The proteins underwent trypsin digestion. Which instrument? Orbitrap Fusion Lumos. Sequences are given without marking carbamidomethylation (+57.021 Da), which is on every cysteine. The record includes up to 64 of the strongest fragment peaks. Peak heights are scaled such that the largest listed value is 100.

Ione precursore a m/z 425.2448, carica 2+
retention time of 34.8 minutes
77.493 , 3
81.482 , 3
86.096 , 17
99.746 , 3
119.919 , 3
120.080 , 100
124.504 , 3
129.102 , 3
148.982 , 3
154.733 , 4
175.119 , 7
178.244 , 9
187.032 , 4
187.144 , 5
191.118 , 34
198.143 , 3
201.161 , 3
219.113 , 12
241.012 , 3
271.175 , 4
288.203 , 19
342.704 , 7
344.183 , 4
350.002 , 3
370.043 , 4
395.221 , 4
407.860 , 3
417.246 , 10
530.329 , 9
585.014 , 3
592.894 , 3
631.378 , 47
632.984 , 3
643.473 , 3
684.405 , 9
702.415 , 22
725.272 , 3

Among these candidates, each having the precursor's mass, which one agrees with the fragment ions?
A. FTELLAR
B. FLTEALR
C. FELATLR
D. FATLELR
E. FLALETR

D, sequence FATLELR. Matched ions (b and y): 2 for A, 3 for B, 3 for C, 7 for D and 2 for E.

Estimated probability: 99%
Peak assignments: 86.10: imm. L/I, 120.08: imm. F, 175.12: y1, 191.12: a2, 219.11: b2, 271.18: y2-17, 288.20: y2, 342.70: y6-18^2, 344.18: int TLE, 417.25: y3, 530.33: y4, 631.38: y5, 684.41: y6-18, 702.42: y6